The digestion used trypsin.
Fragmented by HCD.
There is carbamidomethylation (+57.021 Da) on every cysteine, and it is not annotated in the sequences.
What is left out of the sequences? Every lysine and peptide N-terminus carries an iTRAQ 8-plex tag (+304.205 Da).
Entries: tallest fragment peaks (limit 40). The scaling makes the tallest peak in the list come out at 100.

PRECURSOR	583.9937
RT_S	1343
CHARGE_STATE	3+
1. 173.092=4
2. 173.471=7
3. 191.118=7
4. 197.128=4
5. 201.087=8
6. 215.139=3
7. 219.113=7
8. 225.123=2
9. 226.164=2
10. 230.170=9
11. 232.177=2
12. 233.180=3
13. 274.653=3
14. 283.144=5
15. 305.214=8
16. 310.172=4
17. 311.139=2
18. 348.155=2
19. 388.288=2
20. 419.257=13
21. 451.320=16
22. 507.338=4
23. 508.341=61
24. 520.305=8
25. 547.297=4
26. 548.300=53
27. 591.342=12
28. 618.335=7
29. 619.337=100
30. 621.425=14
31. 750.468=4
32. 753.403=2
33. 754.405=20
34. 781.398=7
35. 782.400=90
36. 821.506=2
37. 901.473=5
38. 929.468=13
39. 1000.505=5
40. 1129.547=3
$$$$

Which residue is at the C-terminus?
Lysine (K).

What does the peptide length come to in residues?
Length: 10 residues.

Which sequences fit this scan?
NEAYFAELGK (0.99)

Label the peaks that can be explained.
451.320 = y1+; 226.164 = y1++; 508.341 = y2+; 621.425 = y3+; 750.468 = y4+; 821.506 = y5+; 419.257 = b1+; 548.300 = b2+; 619.337 = b3+; 782.400 = b4+; 929.468 = b5+; 1000.505 = b6+; 1129.547 = b7+; 520.305 = a2+; 591.342 = a3+; 754.405 = a4+; 901.473 = a5+; 173.092 = internal EA-CO; 191.118 = internal FA-CO; 201.087 = internal EA; 219.113 = internal FA; 283.144 = internal YF-CO; 311.139 = internal YF; 348.155 = internal FAE; 305.214 = tag ion

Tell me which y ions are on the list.
y1, y2, y3, y4 and y5.